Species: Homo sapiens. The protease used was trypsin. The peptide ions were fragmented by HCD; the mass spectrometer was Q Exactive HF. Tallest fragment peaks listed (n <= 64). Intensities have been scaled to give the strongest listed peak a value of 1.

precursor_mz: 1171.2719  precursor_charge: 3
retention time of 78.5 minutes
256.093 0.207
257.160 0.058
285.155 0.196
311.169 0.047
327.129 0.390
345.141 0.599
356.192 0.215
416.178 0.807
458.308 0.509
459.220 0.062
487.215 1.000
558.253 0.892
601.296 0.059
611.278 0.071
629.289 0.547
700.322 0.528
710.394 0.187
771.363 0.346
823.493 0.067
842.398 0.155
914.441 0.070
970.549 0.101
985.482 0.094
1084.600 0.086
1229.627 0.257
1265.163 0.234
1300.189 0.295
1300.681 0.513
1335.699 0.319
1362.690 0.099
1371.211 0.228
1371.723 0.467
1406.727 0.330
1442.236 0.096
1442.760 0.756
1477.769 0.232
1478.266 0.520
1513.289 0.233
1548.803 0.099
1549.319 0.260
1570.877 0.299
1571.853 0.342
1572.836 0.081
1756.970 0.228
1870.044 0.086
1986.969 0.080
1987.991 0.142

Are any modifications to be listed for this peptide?
Yes, record acetylation on the N-terminus.

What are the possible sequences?
[Acetyl]-GSSAAAAAAAAAAADSAQWLSVKEETIFLHDGLIR (99%)

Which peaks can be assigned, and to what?
b3-H2O 256.093
int(AAAA) 285.155
b4-H2O 327.129
b4 345.141
b5 416.178
y4 458.308
a6 459.220
b6 487.215
b7 558.253
a8 601.296
b8-H2O 611.278
b8 629.289
b9 700.322
y6 710.394
b10 771.363
b11 842.398
y8 970.549
y23 2+ 1300.189
y23 2+ 13C 1300.681
y24 2+ 1335.699
y25-NH3 2+ 1362.690
y25 2+ 1371.211
y25 2+ 13C 1371.723
y26 2+ 1406.727
y27 2+ 1442.236
y12 1442.760
y28 2+ 1477.769
y28 2+ 13C 1478.266
y29 2+ 1513.289
y30 2+ 1548.803
y13 1570.877
y15 1756.970
y16 1870.044

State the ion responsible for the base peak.
The peak at m/z 487.215 is assigned to b6, which represents the first 6 residues (GSSAAA), charge 1+.

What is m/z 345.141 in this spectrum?
The m/z 345.141 peak is b4, meaning the first 4 residues (GSSA), charge 1+.